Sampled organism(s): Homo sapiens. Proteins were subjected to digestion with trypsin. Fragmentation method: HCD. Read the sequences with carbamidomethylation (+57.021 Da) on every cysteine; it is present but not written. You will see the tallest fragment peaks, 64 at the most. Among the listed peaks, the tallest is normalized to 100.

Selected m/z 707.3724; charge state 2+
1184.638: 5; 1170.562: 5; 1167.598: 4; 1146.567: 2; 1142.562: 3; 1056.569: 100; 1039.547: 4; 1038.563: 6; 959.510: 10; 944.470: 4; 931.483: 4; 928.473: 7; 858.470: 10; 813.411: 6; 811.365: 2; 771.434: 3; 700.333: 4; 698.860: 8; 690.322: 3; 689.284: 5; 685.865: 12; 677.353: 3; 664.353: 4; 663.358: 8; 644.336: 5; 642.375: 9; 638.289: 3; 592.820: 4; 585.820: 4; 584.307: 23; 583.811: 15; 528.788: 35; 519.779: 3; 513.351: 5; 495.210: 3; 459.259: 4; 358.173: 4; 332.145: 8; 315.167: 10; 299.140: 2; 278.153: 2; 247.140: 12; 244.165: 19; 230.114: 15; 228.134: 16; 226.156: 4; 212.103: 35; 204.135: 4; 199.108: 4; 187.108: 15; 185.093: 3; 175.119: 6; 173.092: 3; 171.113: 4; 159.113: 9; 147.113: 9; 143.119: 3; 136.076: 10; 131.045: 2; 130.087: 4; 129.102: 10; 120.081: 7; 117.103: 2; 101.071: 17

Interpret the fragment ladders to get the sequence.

Neutral mass 1412.730 Da (precursor m/z 707.3724, 2+).

y series, read from the C-terminus, starting from water plus a proton (19.018):
y1 147.113: +128.095 = K
y2 244.165: +97.052 = P
y4 513.351: +269.186 = a mass that would fit L/I + R
y6 771.434: +258.083 = perhaps E + E
y7 858.470: +87.036 = S
y8 959.510: +101.040 = T
y9 1056.569: +97.059 = P
y10 1184.638: +128.069 = Q
MH+ exceeds the last y ion by 229.10, corresponding to a mass that would fit Q + T

Start at 1.007 (a proton) and follow the b series from the N-terminus:
b1 131.045: +130.038 = S with the terminal +43.01
b2 230.114: +99.069 = V
b3 358.173: +128.059 = Q
b 1170.562: +812.389 = a gap that this step does not resolve
Step from the last b ion to MH+ less water: 225.16 = a mass that would fit K + P

These singly charged ions give only part of the sequence: [+43.0058]-SVQPTS{258.083}{269.186}PK.

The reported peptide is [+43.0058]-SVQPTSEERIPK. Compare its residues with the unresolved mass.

EE accounts for the 258.083 gap (calc. 258.085).
RI accounts for the 269.186 gap (calc. 269.185).
Whole peptide: calculated 1412.726 Da, measured 1412.730.

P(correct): 0.99
Fragment ions:
101.071,immonium Q
129.102,y1-H2O
130.087,y1-NH3
131.045,b1
147.113,y1
171.113,internal-PT-CO
199.108,internal-PT
212.103,b2-H2O
226.156,y2-H2O
228.134,internal-VQ
230.114,b2
244.165,y2
358.173,b3
513.351,y4
519.779,y9-H2O^2
528.788,y9^2
583.811,y10-H2O^2
584.307,y10-NH3^2
592.820,y10^2
698.860,parent-NH3^2
771.434,y6
858.470,y7
959.510,y8
1038.563,y9-H2O
1039.547,y9-NH3
1056.569,y9
1167.598,y10-NH3
1170.562,b10
1184.638,y10